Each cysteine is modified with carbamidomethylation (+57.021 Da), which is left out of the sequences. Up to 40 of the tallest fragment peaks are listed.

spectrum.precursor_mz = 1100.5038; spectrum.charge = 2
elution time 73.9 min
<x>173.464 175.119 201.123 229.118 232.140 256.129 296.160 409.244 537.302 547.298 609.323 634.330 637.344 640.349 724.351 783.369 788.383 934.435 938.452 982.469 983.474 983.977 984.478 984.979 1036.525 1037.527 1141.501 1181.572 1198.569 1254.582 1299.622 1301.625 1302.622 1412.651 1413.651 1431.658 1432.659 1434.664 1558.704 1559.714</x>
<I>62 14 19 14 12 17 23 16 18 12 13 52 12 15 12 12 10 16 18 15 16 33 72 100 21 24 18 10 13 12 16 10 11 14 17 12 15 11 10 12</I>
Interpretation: TATVNDWSAICWADGEIYK (confidence 0.90)
Formula: C98H142N24O32S
Theoretical neutral mass: 2198.9943 Da
Order taken from the database: T1-W7, S8-A9, C11-A13, G15-K19
Peaks accounted for: b3-H2O at 256.129, y5 at 609.323, y6 at 724.351, y9 at 1141.501, y10 at 1254.582, y12 at 1412.651, y12 isotope at 1413.651

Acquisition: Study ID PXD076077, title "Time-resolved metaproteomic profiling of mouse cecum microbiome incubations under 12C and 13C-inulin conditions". The digesting enzyme was trypsin. Acquisition: HCD on Orbitrap Fusion.